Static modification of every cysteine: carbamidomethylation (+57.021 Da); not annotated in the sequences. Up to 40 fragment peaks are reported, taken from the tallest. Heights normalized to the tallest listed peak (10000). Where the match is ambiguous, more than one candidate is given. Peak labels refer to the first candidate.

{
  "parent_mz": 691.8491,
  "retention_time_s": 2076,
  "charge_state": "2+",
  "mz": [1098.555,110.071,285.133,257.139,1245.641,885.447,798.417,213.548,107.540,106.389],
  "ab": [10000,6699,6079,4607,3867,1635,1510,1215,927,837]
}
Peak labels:
ion	m/z
y7	798.417
y8 +S	885.447
y11 +GGV	1098.555
b2 +HF	285.133
a2	257.139
Imm-H	110.071
Rank 1: HFGGVSPINGQNR
Confidence: 0.90
Modified residues: none; Monoisotopic mass: 1381.6851 Da; Mass error: -1.0 ppm; Matched intensity: 82%; Bond coverage: 3 of 12; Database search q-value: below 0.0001

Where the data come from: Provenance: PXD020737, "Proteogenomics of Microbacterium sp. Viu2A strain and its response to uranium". Taxonomy: Microbacterium sp. Sample conditions: strain: Viu2A. Peptides were generated by digestion with trypsin. MS/MS acquired on Q Exactive HF.